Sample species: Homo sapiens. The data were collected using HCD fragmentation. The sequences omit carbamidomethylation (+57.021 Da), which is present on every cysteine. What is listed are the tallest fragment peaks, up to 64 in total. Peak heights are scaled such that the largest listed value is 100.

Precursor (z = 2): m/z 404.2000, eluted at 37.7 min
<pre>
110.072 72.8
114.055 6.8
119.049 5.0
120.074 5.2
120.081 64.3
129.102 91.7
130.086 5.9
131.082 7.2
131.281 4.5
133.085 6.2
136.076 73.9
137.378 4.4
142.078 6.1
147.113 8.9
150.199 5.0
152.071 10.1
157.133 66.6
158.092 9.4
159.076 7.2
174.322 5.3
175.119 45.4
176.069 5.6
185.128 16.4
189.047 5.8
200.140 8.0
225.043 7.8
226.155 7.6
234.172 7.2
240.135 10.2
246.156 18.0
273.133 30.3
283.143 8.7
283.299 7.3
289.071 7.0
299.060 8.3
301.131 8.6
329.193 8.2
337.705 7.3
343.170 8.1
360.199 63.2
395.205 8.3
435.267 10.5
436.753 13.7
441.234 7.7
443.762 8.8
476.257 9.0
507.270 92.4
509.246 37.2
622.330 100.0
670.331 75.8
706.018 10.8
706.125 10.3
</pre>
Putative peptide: HYFNAR [very strong, 99%]
Mods: none
Molecular formula: C37H50N12O9
Calculated monoisotopic mass: 806.3824 Da
Error: +3.8 ppm
Matched intensity: 49%
Bond coverage: 5 of 5
Measured neutral mass: 806.385 Da
Peak labels:
y4	507.270
y5	670.331
immonium Y	136.076
immonium H	110.072
immonium F	120.081
y3	360.199
y1	175.119
a2	273.133
y2	246.156
y1-NH3	158.092
b2	301.131
y3-NH3	343.170